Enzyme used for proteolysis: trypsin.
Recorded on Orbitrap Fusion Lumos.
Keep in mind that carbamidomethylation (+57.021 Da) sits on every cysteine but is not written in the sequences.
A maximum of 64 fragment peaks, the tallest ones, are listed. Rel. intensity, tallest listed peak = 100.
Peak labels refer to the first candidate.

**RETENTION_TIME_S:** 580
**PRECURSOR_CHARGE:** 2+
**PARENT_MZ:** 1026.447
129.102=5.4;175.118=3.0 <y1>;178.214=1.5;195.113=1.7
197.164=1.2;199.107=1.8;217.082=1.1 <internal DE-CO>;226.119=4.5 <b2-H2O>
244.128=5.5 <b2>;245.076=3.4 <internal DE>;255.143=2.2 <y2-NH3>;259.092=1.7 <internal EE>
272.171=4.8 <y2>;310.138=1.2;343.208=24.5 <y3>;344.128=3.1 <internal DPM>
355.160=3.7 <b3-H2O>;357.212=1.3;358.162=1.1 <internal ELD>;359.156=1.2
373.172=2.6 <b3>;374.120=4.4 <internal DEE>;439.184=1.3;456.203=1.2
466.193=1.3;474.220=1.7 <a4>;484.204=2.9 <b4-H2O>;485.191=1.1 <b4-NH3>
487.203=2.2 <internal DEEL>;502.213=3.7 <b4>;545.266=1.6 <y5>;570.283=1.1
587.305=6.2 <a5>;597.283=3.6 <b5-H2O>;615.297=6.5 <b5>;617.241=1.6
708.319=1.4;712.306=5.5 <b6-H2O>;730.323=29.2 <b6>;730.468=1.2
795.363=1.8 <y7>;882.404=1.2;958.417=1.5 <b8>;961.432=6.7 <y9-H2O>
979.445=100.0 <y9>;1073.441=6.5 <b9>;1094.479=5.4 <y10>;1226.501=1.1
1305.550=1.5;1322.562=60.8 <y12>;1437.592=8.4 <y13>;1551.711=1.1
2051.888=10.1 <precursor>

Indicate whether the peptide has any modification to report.
No, none to report.

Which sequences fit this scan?
  KDEELDPMDPSSYSDAPR [almost certain, 99%]

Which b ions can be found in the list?
b2, b3, b4, b5, b6, b8 and b9.

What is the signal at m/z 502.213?
m/z 502.213 is assigned as b4, that is, the first 4 residues (KDEE), charge 1+.

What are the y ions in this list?
y1, y2, y3, y5, y7, y9, y10, y12 and y13.